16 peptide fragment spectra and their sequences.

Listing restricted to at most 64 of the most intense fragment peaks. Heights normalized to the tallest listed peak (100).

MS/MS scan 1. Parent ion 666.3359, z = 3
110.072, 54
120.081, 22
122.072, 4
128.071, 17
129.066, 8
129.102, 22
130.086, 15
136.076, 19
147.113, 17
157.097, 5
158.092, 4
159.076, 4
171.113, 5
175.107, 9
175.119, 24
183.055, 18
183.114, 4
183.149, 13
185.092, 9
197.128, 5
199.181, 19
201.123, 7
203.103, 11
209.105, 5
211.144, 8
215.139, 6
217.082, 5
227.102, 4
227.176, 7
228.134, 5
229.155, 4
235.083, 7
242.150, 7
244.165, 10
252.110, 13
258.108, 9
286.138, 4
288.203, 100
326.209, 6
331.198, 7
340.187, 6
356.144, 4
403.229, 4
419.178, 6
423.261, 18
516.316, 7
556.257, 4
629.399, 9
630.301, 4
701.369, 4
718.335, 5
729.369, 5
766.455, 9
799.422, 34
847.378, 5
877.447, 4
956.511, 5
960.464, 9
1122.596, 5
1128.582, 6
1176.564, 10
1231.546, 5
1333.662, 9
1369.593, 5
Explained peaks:
mz,ion
175.12,y1
288.20,y2
403.23,y3
516.32,y4
629.40,y5
766.46,y6
227.18,b2
1231.55,b10
158.09,y1-NH3
199.18,a2
110.07,imm. H
120.08,imm. F
Best candidate: IINHFSEM[+15.9949]NEHIIDIR (confidence 0.90)

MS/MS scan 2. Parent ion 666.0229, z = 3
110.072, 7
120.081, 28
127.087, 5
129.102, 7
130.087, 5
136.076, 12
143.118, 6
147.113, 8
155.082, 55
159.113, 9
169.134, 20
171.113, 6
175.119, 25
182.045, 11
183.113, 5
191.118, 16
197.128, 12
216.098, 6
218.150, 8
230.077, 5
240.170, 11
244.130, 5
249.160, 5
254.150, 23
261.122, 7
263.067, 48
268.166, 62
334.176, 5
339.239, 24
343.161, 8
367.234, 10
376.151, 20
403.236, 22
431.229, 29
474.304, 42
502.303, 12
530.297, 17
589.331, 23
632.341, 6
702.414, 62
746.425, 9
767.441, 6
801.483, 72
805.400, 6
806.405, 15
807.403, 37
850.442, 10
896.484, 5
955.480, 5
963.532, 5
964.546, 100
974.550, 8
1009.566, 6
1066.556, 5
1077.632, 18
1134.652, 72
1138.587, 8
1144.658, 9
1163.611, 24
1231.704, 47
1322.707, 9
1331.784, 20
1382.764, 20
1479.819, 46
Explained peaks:
mz,ion
147.11,y1
218.15,y2
159.11,y3 2+
767.44,y7
896.48,y8
1009.57,y9
1382.76,y12
1479.82,y13
171.11,b2
129.10,y1-H2O
130.09,y1-NH3
143.12,a2
110.07,imm. H
136.08,imm. Y
Best candidate: LGMTNPPYILEHLAEVAK (confidence 0.90)

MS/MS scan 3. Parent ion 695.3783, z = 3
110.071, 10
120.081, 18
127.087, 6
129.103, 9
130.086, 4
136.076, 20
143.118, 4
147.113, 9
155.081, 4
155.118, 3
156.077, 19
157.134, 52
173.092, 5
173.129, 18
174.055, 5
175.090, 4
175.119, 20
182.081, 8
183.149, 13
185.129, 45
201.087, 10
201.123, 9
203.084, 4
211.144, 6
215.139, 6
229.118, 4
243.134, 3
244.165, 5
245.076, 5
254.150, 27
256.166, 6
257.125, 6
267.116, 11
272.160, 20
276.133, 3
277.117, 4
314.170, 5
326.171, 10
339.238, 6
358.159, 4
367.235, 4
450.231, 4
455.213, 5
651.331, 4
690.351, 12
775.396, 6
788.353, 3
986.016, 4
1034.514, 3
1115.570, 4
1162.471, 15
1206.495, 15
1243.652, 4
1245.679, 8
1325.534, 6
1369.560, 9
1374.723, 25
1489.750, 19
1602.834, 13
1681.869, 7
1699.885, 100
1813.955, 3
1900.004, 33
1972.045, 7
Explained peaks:
mz,ion
175.12,y1
690.35,y5
1245.68,y10
1374.72,y11
1489.75,y12
1602.83,y13
1699.89,y14
1900.00,y16
986.02,y17 2+
185.13,b2
272.16,b3
788.35,y6-NH3
1115.57,y9-NH3
1681.87,y14-H2O
254.15,b3-H2O
367.24,b4-H2O
157.13,a2
244.17,a3
173.13,int. SL-CO
183.15,int. LP-CO
201.12,int. SL
211.14,int. LP
215.14,int. LT
229.12,int. LD
243.13,int. EL
245.08,int. DE
326.17,int. PLD
358.16,int. LDE
455.21,int. PLDE
Best candidate: LASLPLDELTLIDEETRR (confidence 0.99)

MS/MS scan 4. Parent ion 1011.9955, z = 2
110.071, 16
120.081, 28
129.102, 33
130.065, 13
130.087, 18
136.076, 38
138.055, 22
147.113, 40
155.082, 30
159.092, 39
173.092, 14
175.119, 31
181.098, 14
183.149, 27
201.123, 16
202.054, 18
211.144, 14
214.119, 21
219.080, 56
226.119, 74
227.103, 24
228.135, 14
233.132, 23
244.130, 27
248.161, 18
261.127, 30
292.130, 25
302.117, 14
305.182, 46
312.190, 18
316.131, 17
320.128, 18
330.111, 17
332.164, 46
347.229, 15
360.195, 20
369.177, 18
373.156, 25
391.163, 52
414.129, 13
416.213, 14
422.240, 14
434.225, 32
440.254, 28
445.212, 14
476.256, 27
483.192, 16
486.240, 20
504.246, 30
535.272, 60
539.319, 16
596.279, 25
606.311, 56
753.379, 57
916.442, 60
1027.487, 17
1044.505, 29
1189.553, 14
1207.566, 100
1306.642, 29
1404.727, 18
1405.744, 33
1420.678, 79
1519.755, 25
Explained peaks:
mz,ion
147.11,y1
248.16,y2
305.18,y3
434.23,y4
535.27,y5
606.31,y6
753.38,y7
916.44,y8
1044.51,y9
1207.57,y10
1306.64,y11
1420.68,y12
1519.76,y13
173.09,b2
244.13,b3
391.16,b4
504.25,b5
129.10,y1-H2O
130.09,y1-NH3
416.21,y4-H2O
1189.55,y10-H2O
155.08,b2-H2O
226.12,b3-H2O
373.16,b4-H2O
440.25,b5-CH4SO
486.24,b5-H2O
539.32,b6-CH4SO
476.26,a5
214.12,int. VN
219.08,int. AM[+15.9949]
233.13,int. M[+15.9949]L-CO
261.13,int. M[+15.9949]L
292.13,int. YQ
302.12,int. TAM[+15.9949]-H2O
320.13,int. TAM[+15.9949]
332.16,int. AM[+15.9949]L
360.20,int. M[+15.9949]LV
120.08,imm. F
136.08,imm. Y
Best candidate: ATAM[+15.9949]LVNVYQYFATEGTK (confidence 0.99)

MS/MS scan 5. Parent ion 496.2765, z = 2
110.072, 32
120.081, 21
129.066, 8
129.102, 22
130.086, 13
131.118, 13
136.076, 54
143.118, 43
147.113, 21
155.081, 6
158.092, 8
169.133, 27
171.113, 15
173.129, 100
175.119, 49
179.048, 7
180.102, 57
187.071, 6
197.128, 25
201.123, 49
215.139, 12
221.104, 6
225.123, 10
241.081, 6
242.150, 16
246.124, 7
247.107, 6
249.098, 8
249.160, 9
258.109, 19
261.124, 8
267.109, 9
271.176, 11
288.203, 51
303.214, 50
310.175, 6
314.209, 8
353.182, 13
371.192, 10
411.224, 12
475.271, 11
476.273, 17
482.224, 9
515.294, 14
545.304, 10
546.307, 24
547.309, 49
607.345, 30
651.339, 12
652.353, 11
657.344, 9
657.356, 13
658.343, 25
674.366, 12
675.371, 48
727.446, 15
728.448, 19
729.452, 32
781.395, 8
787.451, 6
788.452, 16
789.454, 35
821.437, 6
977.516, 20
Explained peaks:
mz,ion
147.11,y1
310.18,y2
411.22,y3
607.35,y5
821.44,y7
171.11,b2
129.10,y1-H2O
130.09,y1-NH3
143.12,a2
136.08,imm. Y
Best candidate: GLVDPVTYK (confidence 0.98)

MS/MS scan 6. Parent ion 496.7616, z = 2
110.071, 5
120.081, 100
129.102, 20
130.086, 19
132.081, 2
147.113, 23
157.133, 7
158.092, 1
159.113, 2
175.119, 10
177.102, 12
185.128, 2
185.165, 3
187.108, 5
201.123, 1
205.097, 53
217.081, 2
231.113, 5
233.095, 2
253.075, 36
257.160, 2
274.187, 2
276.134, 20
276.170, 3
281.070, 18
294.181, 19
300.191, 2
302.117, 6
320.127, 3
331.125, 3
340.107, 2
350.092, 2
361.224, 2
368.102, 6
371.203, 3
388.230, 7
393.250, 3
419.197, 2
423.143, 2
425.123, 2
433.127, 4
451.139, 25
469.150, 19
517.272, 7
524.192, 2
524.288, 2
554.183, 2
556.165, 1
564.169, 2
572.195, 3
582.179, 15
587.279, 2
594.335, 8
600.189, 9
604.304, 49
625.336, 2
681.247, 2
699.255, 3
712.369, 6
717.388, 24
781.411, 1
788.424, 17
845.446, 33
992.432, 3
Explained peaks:
mz,ion
175.12,y1
274.19,y2
388.23,y3
517.27,y4
604.30,y5
717.39,y6
788.42,y7
845.45,y8
205.10,b2
276.13,b3
158.09,y1-NH3
257.16,y2-NH3
587.28,b6-H2O
177.10,a2
157.13,int. AL-CO
185.13,int. AL
201.12,int. LS
217.08,int. SE
331.13,int. SEN
120.08,imm. F
Best candidate: FGALSENVR (confidence 0.99)

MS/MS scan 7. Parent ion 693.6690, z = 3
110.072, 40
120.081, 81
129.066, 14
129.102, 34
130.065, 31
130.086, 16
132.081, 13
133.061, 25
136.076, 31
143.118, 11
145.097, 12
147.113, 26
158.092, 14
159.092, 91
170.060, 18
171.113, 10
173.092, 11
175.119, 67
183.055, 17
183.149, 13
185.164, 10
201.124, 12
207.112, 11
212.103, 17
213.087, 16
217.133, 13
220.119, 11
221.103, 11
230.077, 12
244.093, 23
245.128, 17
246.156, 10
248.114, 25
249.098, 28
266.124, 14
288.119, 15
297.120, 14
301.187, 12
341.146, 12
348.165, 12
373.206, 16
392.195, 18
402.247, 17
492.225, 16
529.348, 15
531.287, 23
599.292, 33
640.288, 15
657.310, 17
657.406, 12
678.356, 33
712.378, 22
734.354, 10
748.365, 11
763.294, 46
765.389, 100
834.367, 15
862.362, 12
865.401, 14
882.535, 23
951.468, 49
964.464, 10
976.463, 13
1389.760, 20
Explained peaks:
mz,ion
175.12,y1
402.25,y3
531.29,y4
678.36,y5
765.39,y6
951.47,y7
266.12,b2
657.31,b5
158.09,y1-NH3
748.37,y6-NH3
248.11,b2-H2O
249.10,b2-NH3
640.29,b5-NH3
217.13,int. PF-CO
230.08,int. ND
244.09,int. DQ
245.13,int. PF
392.20,int. PFF
734.35,int. PFFIND
110.07,imm. H
120.08,imm. F
159.09,imm. W
Best candidate: QHPFFINDQWSFENLR picked at isotope +1 (confidence 0.90)

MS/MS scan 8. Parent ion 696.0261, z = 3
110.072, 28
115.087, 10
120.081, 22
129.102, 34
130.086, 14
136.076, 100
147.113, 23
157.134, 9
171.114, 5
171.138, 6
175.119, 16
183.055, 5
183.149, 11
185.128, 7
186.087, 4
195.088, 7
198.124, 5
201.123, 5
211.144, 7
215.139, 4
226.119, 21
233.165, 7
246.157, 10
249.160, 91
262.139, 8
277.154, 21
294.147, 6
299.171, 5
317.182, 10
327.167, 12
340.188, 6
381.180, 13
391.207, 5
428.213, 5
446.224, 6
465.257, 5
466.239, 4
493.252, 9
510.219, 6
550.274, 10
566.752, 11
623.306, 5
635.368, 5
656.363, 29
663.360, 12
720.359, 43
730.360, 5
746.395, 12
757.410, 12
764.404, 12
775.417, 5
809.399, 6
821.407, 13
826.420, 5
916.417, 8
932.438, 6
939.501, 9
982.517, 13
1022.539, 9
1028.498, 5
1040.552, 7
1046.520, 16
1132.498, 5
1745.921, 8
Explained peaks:
mz,ion
147.11,y1
294.15,y2
381.18,y3
510.22,y4
623.31,y5
720.36,y6
821.41,y7
1046.52,y9
277.15,b2
826.42,b8
939.50,b9
1040.55,b10
129.10,y1-H2O
130.09,y1-NH3
317.18,y3-CH4SO
446.22,y4-CH4SO
656.36,y6-CH4SO
757.41,y7-CH4SO
932.44,y8-NH3
982.52,y9-CH4SO
1028.50,y9-H2O
1745.92,y17-CH4SO
809.40,b8-NH3
1022.54,b10-H2O
249.16,a2
157.13,int. IA-CO
171.11,int. LG
183.15,int. PL-CO
185.13,int. IA
186.09,int. AN
195.09,int. GH
198.12,int. PQ-CO
211.14,int. PL
215.14,int. IT
226.12,int. PQ
299.17,int. IAN
327.17,int. TPQ
340.19,int. PLE
428.21,int. TPQT
110.07,imm. H
136.08,imm. Y
Best candidate: YIANLGHGITPQTPLESM[+15.9949]K (confidence 0.99)

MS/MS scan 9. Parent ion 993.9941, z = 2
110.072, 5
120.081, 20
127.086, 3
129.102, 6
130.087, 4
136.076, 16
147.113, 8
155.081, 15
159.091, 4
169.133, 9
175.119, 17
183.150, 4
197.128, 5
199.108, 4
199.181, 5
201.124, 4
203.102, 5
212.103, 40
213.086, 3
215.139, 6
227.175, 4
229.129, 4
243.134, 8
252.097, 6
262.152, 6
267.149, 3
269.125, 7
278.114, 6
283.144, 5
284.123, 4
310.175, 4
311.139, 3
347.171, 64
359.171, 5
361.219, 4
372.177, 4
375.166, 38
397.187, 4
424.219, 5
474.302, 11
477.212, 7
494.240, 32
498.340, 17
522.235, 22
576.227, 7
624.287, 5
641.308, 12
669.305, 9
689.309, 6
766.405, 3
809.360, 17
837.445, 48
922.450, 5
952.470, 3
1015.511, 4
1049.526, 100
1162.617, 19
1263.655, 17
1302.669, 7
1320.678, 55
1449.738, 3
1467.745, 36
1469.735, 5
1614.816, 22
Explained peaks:
mz,ion
147.11,y1
310.18,y2
424.22,y3
1015.51,y8
269.13,b3
129.10,y1-H2O
130.09,y1-NH3
252.10,b3-NH3
120.08,imm. F
136.08,imm. Y
Best candidate: NGPVEGAFTVYSDLLNYK (confidence 0.90)

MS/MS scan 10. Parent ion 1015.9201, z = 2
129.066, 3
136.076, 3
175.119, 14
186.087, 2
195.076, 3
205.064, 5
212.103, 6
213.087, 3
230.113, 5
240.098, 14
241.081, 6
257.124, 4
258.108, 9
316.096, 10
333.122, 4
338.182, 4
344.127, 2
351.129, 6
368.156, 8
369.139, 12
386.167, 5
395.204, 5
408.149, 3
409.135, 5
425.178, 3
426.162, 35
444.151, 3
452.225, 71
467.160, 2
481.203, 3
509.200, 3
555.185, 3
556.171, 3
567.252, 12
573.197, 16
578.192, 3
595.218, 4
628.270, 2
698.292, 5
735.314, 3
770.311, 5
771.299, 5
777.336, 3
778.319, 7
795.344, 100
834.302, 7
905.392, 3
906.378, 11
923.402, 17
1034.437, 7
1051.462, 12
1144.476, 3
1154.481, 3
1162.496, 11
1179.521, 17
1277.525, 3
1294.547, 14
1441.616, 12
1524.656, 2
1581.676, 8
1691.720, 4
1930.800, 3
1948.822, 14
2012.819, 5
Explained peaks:
mz,ion
175.12,y1
338.18,y2
395.20,y3
452.23,y4
567.25,y5
698.29,y6
795.34,y7
923.40,y8
1051.46,y9
1179.52,y10
1294.55,y11
1441.62,y12
258.11,b2
386.17,b3
777.34,y7-H2O
778.32,y7-NH3
905.39,y8-H2O
906.38,y8-NH3
1034.44,y9-NH3
1162.50,y10-NH3
1277.53,y11-NH3
1524.66,y13-CH4SO
1581.68,y14-CH4SO
240.10,b2-H2O
241.08,b2-NH3
368.16,b3-H2O
369.14,b3-NH3
425.18,b4-H2O
426.16,b4-NH3
573.20,b5-NH3
834.30,b7-H2O
230.11,a2
186.09,int. QG
205.06,int. GM[+15.9949]
257.12,int. QQ
333.12,int. QGM[+15.9949]
344.13,int. PMD
467.16,int. GM[+15.9949]FD
136.08,imm. Y
Best candidate: QEQGM[+15.9949]FDQQQPMDGGYR (confidence 0.99)

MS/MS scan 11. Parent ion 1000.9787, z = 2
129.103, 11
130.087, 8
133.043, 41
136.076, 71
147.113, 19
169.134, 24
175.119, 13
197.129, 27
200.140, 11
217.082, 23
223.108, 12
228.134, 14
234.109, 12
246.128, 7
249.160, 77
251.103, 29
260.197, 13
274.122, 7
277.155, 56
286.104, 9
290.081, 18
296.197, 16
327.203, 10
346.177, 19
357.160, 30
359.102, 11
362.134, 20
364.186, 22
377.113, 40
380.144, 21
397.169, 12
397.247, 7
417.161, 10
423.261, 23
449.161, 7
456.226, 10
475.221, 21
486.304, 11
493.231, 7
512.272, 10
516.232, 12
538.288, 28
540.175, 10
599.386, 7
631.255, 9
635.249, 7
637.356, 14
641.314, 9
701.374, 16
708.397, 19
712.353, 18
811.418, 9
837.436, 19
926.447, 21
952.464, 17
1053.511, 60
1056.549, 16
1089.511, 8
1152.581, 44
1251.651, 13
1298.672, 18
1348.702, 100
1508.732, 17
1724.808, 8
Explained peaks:
mz,ion
147.11,y1
260.20,y2
423.26,y3
538.29,y4
637.36,y5
708.40,y6
837.44,y7
952.46,y8
1053.51,y9
1152.58,y10
1251.65,y11
1348.70,y12
1508.73,y13
1724.81,y15
277.16,b2
364.19,b3
493.23,b4
129.10,y1-H2O
130.09,y1-NH3
346.18,b3-H2O
475.22,b4-H2O
635.25,b5-H2O
249.16,a2
169.13,int. PV-CO
197.13,int. PV
217.08,int. SE
223.11,int. YS-CO
251.10,int. YS
290.08,int. EC[+57.0215]
296.20,int. PVV
357.16,int. C[+57.0215]PV
359.10,int. SEC[+57.0215]-H2O
362.13,int. YSE-H2O
377.11,int. SEC[+57.0215]
380.14,int. YSE
397.25,int. PVVT
417.16,int. TDEA
456.23,int. C[+57.0215]PVV
512.27,int. PVVTD
540.18,int. YSEC[+57.0215]
641.31,int. PVVTDE
133.04,imm. C(cam)
136.08,imm. Y
Best candidate: IYSEC[+57.0215]PVVTDEAVDYLK (confidence 0.99)

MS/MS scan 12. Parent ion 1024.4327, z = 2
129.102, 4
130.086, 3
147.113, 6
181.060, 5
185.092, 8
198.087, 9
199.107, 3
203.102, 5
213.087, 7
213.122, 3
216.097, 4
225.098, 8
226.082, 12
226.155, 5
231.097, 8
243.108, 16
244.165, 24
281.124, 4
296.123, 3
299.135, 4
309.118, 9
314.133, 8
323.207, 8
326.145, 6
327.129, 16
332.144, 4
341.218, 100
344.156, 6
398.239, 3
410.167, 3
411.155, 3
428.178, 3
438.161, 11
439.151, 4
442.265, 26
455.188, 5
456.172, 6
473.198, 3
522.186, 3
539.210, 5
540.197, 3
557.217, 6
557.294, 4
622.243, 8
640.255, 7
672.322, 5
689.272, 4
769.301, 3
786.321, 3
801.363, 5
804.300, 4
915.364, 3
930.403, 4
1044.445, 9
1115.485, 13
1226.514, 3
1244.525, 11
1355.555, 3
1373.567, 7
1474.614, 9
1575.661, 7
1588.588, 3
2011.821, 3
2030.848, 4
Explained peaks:
mz,ion
147.11,y1
244.17,y2
341.22,y3
442.27,y4
557.29,y5
672.32,y6
801.36,y7
930.40,y8
1044.45,y9
1115.49,y10
1244.53,y11
1373.57,y12
1474.61,y13
1575.66,y14
243.11,b2
344.16,b3
473.20,b4
129.10,y1-H2O
130.09,y1-NH3
226.16,y2-H2O
323.21,y3-H2O
1226.51,y11-H2O
1355.56,y12-H2O
225.10,b2-H2O
226.08,b2-NH3
326.15,b3-H2O
327.13,b3-NH3
455.19,b4-H2O
456.17,b4-NH3
557.22,b5-NH3
786.32,b7-H2O
915.36,b8-H2O
1588.59,b14-H2O
185.09,int. TT-H2O
198.09,int. NT-H2O
199.11,int. TP
203.10,int. TT
213.09,int. TE-H2O
216.10,int. NT
231.10,int. TE
296.12,int. DTP-H2O
314.13,int. DTP
332.14,int. TET
Best candidate: QNTETTEEANEEDDTPPK (confidence 0.99)

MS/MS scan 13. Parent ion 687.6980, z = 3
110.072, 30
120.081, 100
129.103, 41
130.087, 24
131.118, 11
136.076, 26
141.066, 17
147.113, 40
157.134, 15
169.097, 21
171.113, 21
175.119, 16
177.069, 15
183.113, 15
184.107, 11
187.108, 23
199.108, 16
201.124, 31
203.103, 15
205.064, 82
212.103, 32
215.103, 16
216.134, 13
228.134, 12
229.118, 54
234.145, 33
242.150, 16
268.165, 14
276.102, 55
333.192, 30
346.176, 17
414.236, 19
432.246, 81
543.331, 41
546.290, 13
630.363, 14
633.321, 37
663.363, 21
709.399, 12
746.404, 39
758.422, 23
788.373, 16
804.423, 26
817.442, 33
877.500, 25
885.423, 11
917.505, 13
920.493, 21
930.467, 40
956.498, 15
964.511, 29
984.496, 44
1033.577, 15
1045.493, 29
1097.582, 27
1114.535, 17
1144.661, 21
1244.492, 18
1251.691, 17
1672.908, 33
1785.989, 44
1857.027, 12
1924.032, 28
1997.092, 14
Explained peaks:
mz,ion
147.11,y1
234.15,y2
432.25,y4
546.29,y5
633.32,y6
746.40,y7
817.44,y8
964.51,y9
1672.91,y15
1785.99,y16
1857.03,y17
205.06,b2
276.10,b3
788.37,b7
885.42,b8
984.50,b9
1097.58,b10
129.10,y1-H2O
130.09,y1-NH3
216.13,y2-H2O
414.24,y4-H2O
141.07,b2-CH4SO
212.10,b3-CH4SO
920.49,b9-CH4SO
1033.58,b10-CH4SO
1251.69,b12-CH4SO
177.07,a2
956.50,a9
171.11,int. PT-CO
183.11,int. LS-H2O
199.11,int. PT
201.12,int. LS
228.13,int. LN
242.15,int. GAL
120.08,imm. F
Best candidate: M[+15.9949]GALNERPVIFALSNPTSK (confidence 0.99)

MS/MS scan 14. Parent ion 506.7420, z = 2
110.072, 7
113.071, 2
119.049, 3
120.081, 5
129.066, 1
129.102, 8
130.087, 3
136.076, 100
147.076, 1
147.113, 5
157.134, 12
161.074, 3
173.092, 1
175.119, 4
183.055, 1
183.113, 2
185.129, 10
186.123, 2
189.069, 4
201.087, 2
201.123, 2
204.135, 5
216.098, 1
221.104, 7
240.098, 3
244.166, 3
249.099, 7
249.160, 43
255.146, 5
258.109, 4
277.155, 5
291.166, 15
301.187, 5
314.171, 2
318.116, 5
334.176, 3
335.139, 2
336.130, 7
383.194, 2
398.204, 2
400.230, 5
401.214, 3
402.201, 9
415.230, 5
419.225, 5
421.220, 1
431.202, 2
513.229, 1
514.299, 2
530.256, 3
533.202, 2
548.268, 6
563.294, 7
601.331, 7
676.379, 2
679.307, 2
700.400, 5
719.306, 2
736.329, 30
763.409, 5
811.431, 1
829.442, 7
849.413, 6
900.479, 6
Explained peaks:
mz,ion
147.11,y1
204.14,y2
291.17,y3
419.23,y4
548.27,y5
679.31,y6
736.33,y7
849.41,y8
277.16,b2
334.18,b3
129.10,y1-H2O
130.09,y1-NH3
186.12,y2-H2O
401.21,y4-H2O
402.20,y4-NH3
530.26,y5-H2O
719.31,y7-NH3
249.16,a2
161.07,int. GM-CO
189.07,int. GM
216.10,int. QS
240.10,int. EQ-H2O
258.11,int. EQ
136.08,imm. Y
Best candidate: YLGMEQSGK (confidence 0.99)

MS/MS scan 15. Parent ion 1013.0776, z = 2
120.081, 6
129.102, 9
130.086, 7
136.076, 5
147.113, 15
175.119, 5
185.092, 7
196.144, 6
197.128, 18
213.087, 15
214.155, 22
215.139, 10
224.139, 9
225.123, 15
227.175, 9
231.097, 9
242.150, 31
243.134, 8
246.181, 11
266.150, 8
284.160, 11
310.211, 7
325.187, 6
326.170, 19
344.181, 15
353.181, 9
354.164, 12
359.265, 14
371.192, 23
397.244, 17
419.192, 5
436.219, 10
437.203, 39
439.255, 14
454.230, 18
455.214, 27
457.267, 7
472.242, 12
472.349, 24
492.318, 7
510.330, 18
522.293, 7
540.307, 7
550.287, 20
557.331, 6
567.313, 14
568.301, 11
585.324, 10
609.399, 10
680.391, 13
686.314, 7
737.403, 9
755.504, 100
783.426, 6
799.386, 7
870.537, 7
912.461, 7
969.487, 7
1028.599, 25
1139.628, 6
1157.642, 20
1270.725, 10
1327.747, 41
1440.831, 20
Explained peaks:
mz,ion
147.11,y1
246.18,y2
359.27,y3
472.35,y4
755.50,y7
870.54,y8
1028.60,y10
1157.64,y11
1270.73,y12
1327.75,y13
1440.83,y14
242.15,b2
371.19,b3
472.24,b4
585.32,b5
129.10,y1-H2O
130.09,y1-NH3
1139.63,y11-H2O
224.14,b2-H2O
225.12,b2-NH3
353.18,b3-H2O
354.16,b3-NH3
454.23,b4-H2O
455.21,b4-NH3
567.31,b5-H2O
568.30,b5-NH3
680.39,b6-H2O
214.16,a2
557.33,a5
185.09,int. PS
197.13,int. TL-H2O
213.09,int. DP
215.14,int. TL
227.18,int. LL
231.10,int. ET
243.13,int. LE
266.15,int. PSV-H2O
284.16,int. PSV
326.17,int. LET-H2O
344.18,int. LET
397.24,int. PSVL
457.27,int. LETL
510.33,int. PSVLL
609.40,int. PSVLLV
Best candidate: QLETLLGLEGTDPSVLLVK (confidence 0.99)

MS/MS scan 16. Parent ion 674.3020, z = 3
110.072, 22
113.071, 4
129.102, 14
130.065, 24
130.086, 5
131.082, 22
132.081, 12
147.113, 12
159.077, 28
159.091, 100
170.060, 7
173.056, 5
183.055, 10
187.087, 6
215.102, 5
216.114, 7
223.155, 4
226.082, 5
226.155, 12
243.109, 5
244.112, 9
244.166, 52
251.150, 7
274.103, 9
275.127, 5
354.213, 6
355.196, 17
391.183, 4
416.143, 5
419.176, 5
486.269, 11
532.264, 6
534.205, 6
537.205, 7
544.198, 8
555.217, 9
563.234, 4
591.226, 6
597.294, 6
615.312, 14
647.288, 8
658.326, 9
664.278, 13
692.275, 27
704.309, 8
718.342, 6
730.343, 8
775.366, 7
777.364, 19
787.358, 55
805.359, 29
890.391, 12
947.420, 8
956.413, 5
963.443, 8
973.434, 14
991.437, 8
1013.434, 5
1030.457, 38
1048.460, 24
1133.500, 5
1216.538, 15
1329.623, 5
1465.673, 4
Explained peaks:
mz,ion
147.11,y1
244.17,y2
486.27,y4
615.31,y5
730.34,y6
787.36,y7
973.43,y8
1030.46,y9
1216.54,y10
1329.62,y11
159.08,b2
274.10,b3
555.22,b6
692.28,b7
805.36,b8
991.44,b9
1048.46,b10
129.10,y1-H2O
130.09,y1-NH3
226.16,y2-H2O
354.21,y3-H2O
355.20,y3-NH3
597.29,y5-H2O
956.41,y8-NH3
1013.43,y9-NH3
537.21,b6-H2O
131.08,a2
664.28,a7
777.36,a8
963.44,a9
173.06,int. GD
223.16,int. HL-CO
243.11,int. NQ
251.15,int. HL
275.13,int. HH
416.14,int. GDEN
419.18,int. GSHH
110.07,imm. H
159.09,imm. W
Best candidate: TGDGSHHLWGWGDENQPK (confidence 0.99)

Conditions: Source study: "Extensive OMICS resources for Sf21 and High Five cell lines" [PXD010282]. Organisms in this study: Spodoptera frugiperda and Trichoplusia ni. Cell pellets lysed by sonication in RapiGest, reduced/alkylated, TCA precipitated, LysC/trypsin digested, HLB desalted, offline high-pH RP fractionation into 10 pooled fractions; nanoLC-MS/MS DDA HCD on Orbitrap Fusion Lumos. Digest: trypsin. Peaks come from MaxQuant's processed lists, in which most multiply charged fragments are given as 1+.